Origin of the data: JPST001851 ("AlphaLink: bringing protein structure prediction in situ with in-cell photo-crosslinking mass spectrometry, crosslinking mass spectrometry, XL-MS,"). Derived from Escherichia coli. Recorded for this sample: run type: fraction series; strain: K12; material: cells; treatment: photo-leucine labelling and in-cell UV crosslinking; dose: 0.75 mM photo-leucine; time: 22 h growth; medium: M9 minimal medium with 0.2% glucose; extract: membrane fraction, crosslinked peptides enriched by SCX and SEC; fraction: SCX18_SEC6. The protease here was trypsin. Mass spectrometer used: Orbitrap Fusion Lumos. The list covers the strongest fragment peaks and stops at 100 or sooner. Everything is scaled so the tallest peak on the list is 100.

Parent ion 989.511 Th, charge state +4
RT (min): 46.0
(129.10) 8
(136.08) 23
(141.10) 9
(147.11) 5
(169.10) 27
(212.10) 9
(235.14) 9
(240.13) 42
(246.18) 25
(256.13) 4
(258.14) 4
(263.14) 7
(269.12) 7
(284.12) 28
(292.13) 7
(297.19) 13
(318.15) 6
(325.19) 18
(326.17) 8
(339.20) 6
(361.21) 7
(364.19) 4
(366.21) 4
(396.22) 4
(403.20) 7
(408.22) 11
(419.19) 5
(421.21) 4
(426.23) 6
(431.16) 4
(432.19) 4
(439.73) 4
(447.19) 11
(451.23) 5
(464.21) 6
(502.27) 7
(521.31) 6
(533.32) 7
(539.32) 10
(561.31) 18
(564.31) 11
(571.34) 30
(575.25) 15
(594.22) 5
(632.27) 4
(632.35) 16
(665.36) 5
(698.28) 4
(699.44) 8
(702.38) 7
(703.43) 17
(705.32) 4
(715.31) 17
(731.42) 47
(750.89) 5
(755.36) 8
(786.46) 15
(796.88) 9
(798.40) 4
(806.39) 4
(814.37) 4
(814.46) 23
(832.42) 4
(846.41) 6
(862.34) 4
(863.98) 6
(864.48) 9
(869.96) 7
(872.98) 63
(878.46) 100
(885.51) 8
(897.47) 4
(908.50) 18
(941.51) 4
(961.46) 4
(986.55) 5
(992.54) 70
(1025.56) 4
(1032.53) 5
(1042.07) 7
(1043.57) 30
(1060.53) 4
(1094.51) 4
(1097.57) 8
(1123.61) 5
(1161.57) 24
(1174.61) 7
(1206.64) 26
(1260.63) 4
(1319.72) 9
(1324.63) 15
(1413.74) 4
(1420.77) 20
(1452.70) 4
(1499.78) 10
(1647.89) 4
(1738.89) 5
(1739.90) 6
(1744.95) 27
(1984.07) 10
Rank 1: RQYIAVM[Oxidation]PGEYQGTVYVPAAPGGITLYGTGEKPIDVK (prob. 0.99)
Molecular formula: C180H280N44O54S
Theoretical neutral mass: 3954.0237 Da
Matched intensity: 81%
From protein: Putative acyl-CoA thioester hydrolase YbhC (ybhC, P46130)
Taxon: Escherichia coli
Observed mass: 3954.015 Da
Residues whose order the peaks leave open: R1-I4, P8-G9, T14-V15, P18-A19, G22-I24, G30-E31, P33-I34
Labelled peaks: 878.46 is b7; 992.54 is y20++; 872.98 is y17++; 731.42 is b6; 240.13 is internal PAA; 571.34 is y5; 1043.57 is y10; 284.12 is internal PGE; 169.10 is internal PA; 1744.95 is y17; 1206.64 is y11; 246.18 is y2; 1161.57 is b10; 136.08 is imm Y; 814.46 is b7-CH4SO; 1420.77 is y13; 908.50 is y18++; 561.31 is b4; 325.19 is internal PGGI; 703.43 is a6; 632.35 is b5; 575.25 is internal PGEYQ; 1324.63 is b11; 447.19 is internal PGEY; 1984.07 is y20; 539.32 is internal PGGITL; 796.88 is b14-H2O++; 212.10 is internal PGG; 1319.72 is y12; 141.10 is internal PA-CO; 864.48 is y17-H2O++ iso1; 235.14 is internal VY-CO; 1097.57 is b10-CH4SO; 755.36 is b13++; 129.10 is y1-H2O; 326.17 is internal PID; 885.51 is y8; 699.44 is y6; 263.14 is internal VY; 361.21 is y3; 1042.07 is y21++; 292.13 is internal QY; 533.32 is a4; 318.15 is internal AVM[Oxidation]; 426.23 is internal PGGIT; 846.41 is b15-H2O++; 863.98 is y17-H2O++; 339.20 is internal VPAA; 147.11 is y1; 451.23 is internal PAAPGG; 986.55 is y9; 1123.61 is y22++; 1032.53 is b9; 1647.89 is y16; 258.14 is internal EK; 366.21 is b6++; 364.19 is internal TVY; 1260.63 is b11-CH4SO; 431.16 is internal M[Oxidation]PGE; 632.27 is internal PGEYQG; 1025.56 is y10-H2O; 1452.70 is b12; 439.73 is b7++; 421.21 is internal GTVY